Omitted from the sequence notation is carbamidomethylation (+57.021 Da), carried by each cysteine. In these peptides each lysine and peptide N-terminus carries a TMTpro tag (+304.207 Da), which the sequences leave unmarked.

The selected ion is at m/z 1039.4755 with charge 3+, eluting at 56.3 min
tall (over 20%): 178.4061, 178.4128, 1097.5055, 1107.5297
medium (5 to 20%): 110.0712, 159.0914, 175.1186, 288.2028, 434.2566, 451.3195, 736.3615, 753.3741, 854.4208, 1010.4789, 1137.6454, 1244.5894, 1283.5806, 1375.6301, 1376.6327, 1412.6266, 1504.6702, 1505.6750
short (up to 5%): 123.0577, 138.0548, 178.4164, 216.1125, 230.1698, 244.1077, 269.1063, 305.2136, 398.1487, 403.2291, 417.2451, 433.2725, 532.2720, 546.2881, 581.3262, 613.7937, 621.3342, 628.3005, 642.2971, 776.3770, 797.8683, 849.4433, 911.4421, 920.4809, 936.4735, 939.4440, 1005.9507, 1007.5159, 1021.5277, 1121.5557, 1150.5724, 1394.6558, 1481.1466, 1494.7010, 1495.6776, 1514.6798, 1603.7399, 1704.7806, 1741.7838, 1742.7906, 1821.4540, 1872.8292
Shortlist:
1) EFGDTGEGWETVEMHPAYTEEELR (99%)
Chemical formula: C130[13C]7H199N31[15N]2O48S
Monoisotopic mass: 3115.4042 Da
Mass error: +0.2 ppm
Bonds covered: 20 of 23
Protein match: Nucleobindin-1 (NUCB1, Q02818)
Precursor neutral mass: 3115.405 Da
What each peak is: 1107.5297 -> y9, 1097.5055 -> b8, 1244.5894 -> y10, 159.0914 -> imm(W), 110.0712 -> imm(H), 175.1186 -> y1, 753.3741 -> b4, 1505.6750 -> y12 isotope, 288.2028 -> y2, 1504.6702 -> y12, 434.2566 -> b1, 1283.5806 -> b9, 854.4208 -> b5, 1376.6327 -> y11 isotope, 1375.6301 -> y11, 1412.6266 -> b10, 1010.4789 -> y8, 1742.7906 -> b13 isotope, 1704.7806 -> y14, 1495.6776 -> b11-H2O, 1603.7399 -> y13, 911.4421 -> b6, 1741.7838 -> b13, 776.3770 -> y6, 581.3262 -> b2, 1872.8292 -> b14, 417.2451 -> y3, 939.4440 -> y7, 546.2881 -> y4, 244.1077 -> internal GW, 398.1487 -> internal EMH, 216.1125 -> internal GW-CO, 613.7937 -> y10-H2O²⁺, 305.2136 -> whole tag, 269.1063 -> internal MH

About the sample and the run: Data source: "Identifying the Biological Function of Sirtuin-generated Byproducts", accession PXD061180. The sample originates from Homo sapiens. Conditions of this sample: strain: HCT116; material: cell lysate; extract: soluble fraction after 48-58 °C heat gradient; multiplexed treatments: water control, O-acetyl-ADP-ribose, ADP-ribose, nicotinamide, NAD, AMP (1 mM each). The protein sample was treated with trypsin for digestion. Acquisition: HCD on Orbitrap Fusion Lumos.